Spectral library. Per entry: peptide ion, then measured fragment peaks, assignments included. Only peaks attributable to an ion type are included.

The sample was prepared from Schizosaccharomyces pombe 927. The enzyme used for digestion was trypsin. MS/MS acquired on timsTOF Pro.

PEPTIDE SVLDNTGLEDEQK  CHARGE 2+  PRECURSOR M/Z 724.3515
300.1917 14 b3
404.2130 11 y3
501.2339 14 y4-H2O
622.2991 10 y11-H2O^2+
622.7905 31 y11-NH3^2+
648.2902 13 y5
761.3712 13 y6
818.3893 100 y7
919.4357 28 y8
1033.4681 35 y9
1148.5039 64 y10
1261.5933 58 y11
Chance of being right: 99%

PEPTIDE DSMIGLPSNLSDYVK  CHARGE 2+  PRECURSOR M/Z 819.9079
246.1812 3 y2
316.0936 17 b3-H2O
334.1057 6 b3
447.1939 6 b4
476.2161 4 a5
486.2021 12 b5-H2O
504.2174 13 b5
611.3002 15 y5
614.2749 8 internal PSNLSD
617.2956 5 b6
653.3521 3 y12^2+
925.4608 8 y8
1022.5151 100 y9
1135.5977 13 y10
1192.6151 33 y11
1305.7179 3 y12
Chance of being right: 99%

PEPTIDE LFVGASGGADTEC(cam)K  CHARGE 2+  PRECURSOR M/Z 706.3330
228.1336 9 internal VGA
233.1631 14 a2
261.1604 22 b2
307.1391 14 y2
360.2339 15 b3
537.2322 27 y4
652.2701 15 y5
780.3262 10 y7
837.3443 44 y8
924.3749 71 y9
995.4111 12 y10
1052.4301 100 y11
1151.5007 10 y12
Chance of being right: 99%

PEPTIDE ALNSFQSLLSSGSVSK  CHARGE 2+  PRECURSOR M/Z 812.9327
349.1479 10 internal NSF
368.1908 29 b4-H2O
386.2050 10 b4
477.2125 13 internal NSFQ
477.2686 14 y5
505.2765 15 a5
515.2623 23 b5-H2O
533.2713 15 b5
564.2979 24 y6
620.3257 9 y12^2+
643.3189 9 b6-H2O
651.3296 87 y7
655.3444 14 y13-NH3^2+
661.3311 30 b6
764.4147 69 y8
861.4449 9 b8
877.4946 19 y9
964.5279 100 y10
1092.5935 65 y11
1239.6686 16 y12
Chance of being right: 99%